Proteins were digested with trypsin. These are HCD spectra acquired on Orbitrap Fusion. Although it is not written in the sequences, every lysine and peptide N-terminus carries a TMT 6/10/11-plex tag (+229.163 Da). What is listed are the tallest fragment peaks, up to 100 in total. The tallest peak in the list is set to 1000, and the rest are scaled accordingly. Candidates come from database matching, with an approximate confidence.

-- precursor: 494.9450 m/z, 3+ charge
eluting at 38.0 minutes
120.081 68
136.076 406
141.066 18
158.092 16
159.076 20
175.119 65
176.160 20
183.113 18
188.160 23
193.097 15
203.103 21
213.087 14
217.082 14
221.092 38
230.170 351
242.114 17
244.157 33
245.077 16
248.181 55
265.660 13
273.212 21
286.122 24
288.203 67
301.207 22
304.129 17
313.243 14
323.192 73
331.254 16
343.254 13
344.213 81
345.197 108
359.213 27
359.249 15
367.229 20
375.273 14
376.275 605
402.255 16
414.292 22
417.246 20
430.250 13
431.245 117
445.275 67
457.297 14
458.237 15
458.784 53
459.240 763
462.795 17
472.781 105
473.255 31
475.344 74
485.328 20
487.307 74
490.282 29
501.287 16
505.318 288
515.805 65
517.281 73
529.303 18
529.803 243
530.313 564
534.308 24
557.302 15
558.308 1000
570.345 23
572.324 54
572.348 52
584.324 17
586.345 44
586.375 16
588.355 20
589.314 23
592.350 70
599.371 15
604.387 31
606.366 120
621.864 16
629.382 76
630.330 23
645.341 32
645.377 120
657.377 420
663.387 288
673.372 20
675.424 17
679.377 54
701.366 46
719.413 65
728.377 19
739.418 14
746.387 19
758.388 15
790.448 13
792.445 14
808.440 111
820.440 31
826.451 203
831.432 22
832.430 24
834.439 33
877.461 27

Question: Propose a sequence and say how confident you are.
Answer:
1. DNVVYGTEK [0.99]

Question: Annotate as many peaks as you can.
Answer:
| m/z | ion |
|---|---|
| 558.308 | b3 |
| 459.240 | b2 |
| 376.275 | y1 |
| 530.313 | a3 |
| 657.377 | b4 |
| 136.076 | immonium Y |
| 230.170 | tag ion |
| 505.318 | y2 |
| 663.387 | y4 |
| 826.451 | y5 |
| 606.366 | y3 |
| 645.377 | y4-H2O |
| 431.245 | a2 |
| 808.440 | y5-H2O |
| 345.197 | b1 |
| 629.382 | a4 |
| 487.307 | y2-H2O |
| 323.192 | y4-H2O++ |
| 221.092 | int. YG |
| 244.157 | y2-H2O++ |
| 820.440 | b5 |
| 877.461 | b6 |
| 159.076 | int. GT |
| 588.355 | y3-H2O |
| 141.066 | int. GT-H2O |
| 359.249 | y1-NH3 |
| 193.097 | int. YG-CO |
| 792.445 | a5 |